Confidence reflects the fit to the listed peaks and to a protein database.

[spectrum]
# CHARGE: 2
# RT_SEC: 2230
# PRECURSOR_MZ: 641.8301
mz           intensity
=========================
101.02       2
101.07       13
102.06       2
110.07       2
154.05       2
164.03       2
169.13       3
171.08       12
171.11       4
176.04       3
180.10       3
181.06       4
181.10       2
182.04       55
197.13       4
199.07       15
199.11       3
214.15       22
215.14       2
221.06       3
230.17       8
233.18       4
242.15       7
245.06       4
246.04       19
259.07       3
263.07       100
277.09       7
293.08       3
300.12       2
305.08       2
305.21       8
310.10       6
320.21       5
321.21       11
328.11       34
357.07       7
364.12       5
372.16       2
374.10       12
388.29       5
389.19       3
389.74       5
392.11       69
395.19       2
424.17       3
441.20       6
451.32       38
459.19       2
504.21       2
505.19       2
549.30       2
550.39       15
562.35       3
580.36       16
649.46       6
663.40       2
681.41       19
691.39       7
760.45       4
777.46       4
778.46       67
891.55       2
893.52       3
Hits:
1. DM(ox)ELPTEK(tmtpro) (99%)
Modified residues: oxidation on M2 and a TMTpro tag on K8
Formula: C48[13C]7H92N10[15N]2O20S
Theoretical neutral mass: 1281.6447 Da
Explained intensity: 62%
Cleavages seen: 6 of 7
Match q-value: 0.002
Protein match: Microtubule-associated protein 4 (MAP4, P27816)
Location: 305-312
Precursor neutral mass: 1281.646 Da
Order not shown by the fragments: D1-M2
Peak identities:
102.06 imm(E)
171.11 internal-PT-CO
181.10 internal-PT-H2O
199.07 b2-CH4SO
199.11 internal-PT
245.06 b2-H2O
259.07 internal-M(ox)E-H2O
263.07 b2
277.09 internal-M(ox)E
305.21 intact tag
328.11 b3-CH4SO
364.12 a3
374.10 b3-H2O
389.74 y4^2
392.11 b3
441.20 b4-CH4SO
451.32 y1
505.19 b4
562.35 y2-H2O
580.36 y2
663.40 y3-H2O
681.41 y3
760.45 y4-H2O
778.46 y4
891.55 y5

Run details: The specimen is from Homo sapiens. Recorded for this sample: strain: PC3; fraction: 18. Digestion was done with trypsin. Acquisition details: instrument Q Exactive, fragmentation HCD.